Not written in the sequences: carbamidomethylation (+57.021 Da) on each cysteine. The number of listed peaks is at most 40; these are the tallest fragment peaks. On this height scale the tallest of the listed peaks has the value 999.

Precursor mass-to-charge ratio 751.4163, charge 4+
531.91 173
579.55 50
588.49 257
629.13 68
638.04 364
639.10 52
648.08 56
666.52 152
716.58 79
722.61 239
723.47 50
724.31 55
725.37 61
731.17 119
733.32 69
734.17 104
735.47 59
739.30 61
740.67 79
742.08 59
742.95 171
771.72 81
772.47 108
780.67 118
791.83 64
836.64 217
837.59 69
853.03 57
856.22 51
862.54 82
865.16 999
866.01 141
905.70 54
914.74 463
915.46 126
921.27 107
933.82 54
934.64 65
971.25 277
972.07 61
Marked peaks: b11(2+) = 531.91; b12(2+) = 588.49; b13(2+) = 638.04; b14(2+) = 666.52; y12(2+) or b15-17(2+) = 722.61; b15(2+) = 731.17; b16(2+) = 780.67; y14(2+) = 836.64; y15(2+) = 865.16; y16(2+) = 914.74; y26(3+) = 921.27; y17(2+) = 971.25
Top candidate: KIPPGAEAANILVGEVDFLNHPVVTFVR (prob. 0.90)
Formula: C139H220N36O38
Theoretical neutral mass: 3001.6389 Da
Precursor error: -0.9 ppm
Bonds covered: 7 of 27

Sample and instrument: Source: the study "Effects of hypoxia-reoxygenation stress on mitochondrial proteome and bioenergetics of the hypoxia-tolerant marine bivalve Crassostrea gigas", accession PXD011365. This sample is of Magallana gigas origin. The sample: material: gill mitochondria; extract: phosphoprotein-enriched mitochondrial proteins. Protease used: trypsin. Fragments were measured at unit resolution, so match them within 0.5 m/z.